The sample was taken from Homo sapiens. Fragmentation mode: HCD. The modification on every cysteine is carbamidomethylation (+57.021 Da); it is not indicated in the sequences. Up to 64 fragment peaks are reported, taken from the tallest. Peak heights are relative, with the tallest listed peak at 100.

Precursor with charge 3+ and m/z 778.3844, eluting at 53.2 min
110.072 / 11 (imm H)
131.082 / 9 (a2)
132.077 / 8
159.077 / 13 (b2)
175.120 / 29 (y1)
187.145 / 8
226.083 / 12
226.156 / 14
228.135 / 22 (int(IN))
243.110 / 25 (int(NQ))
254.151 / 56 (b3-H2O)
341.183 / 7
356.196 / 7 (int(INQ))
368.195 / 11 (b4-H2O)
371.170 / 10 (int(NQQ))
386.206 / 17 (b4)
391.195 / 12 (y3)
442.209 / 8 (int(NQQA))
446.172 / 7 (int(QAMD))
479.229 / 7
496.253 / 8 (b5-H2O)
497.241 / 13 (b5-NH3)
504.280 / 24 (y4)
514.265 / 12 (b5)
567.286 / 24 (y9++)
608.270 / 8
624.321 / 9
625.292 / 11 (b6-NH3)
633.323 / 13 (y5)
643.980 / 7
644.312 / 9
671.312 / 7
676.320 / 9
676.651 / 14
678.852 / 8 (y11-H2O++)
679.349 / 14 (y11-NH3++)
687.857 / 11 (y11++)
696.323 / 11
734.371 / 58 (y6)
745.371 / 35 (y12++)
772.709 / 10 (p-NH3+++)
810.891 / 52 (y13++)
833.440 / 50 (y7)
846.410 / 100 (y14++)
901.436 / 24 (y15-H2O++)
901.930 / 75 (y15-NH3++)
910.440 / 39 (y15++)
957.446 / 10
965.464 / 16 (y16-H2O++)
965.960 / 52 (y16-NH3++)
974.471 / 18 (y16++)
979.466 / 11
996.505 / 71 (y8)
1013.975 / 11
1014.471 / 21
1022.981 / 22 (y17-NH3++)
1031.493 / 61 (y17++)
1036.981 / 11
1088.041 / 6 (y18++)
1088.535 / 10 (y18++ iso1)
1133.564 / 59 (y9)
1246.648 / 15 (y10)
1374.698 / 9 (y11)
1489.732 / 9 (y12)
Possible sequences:
- GTINQQAMDQLHYVTELTDR (99%)
Modified residues: none
Molecular formula: C98H157N29O35S
Calculated mass: 2332.1118 Da
Error: +8.4 ppm
Source protein: Guanylate-binding protein 2 (GBP2, P32456)
Taxon: Homo sapiens